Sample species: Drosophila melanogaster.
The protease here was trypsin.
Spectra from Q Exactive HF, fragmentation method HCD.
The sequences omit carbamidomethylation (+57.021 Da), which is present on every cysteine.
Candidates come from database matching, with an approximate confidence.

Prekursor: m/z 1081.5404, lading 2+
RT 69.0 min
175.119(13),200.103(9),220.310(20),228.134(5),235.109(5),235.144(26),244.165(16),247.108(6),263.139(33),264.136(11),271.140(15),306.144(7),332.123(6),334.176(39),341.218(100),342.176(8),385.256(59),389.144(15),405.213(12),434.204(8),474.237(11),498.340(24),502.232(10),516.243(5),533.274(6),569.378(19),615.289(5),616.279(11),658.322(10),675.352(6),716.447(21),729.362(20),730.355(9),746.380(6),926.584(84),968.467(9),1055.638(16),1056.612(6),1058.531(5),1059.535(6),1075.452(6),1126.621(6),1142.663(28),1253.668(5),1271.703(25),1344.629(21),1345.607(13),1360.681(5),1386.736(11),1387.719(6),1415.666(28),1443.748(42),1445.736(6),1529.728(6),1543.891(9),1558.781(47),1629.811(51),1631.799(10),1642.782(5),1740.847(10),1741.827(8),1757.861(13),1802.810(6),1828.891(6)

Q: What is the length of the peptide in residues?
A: 20 residues.

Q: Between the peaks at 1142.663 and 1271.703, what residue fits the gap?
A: The residue matching the gap of 129.040 is glutamate (E), residue mass 129.043.

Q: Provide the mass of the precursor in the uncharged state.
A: 2161.066 Da, which is the difference m/z − 1.00728 multiplied by 2.

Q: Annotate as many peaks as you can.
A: 175.119 -> y1+ | 200.103 -> int. AQ | 235.109 -> int. YA | 235.144 -> a2+ | 263.139 -> b2+ | 271.140 -> int. AAQ | 306.144 -> int. YAA | 334.176 -> b3+ | 342.176 -> int. AAQA | 385.256 -> y3+ | 405.213 -> b4+ | 434.204 -> int. YAAQ | 498.340 -> y4+ | 516.243 -> b5-NH3+ | 533.274 -> b5+ | 569.378 -> y5+ | 716.447 -> y6+ | 926.584 -> y8+ | 1055.638 -> y9+ | 1142.663 -> y10+ | 1271.703 -> y11+ | 1386.736 -> y12+ | 1443.748 -> y13+ | 1558.781 -> y14+ | 1629.811 -> y15+ | 1740.847 -> y16-NH3+ | 1757.861 -> y16+ | 1828.891 -> y17+

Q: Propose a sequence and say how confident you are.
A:
* VYAAQADGDESEPIFALPLR (99%)
Probably co-isolated: QYGGLNIAGNDWTIMADPPK, 2+, precursor 1081.03. Ions: 244.165 -> y2+ | 341.218 -> y3+ | 658.322 -> y6+ | 746.380 -> b7+ | 1058.531 -> y9+ | 1344.629 -> y12+ | 1415.666 -> y13+ | 1642.782 -> y15+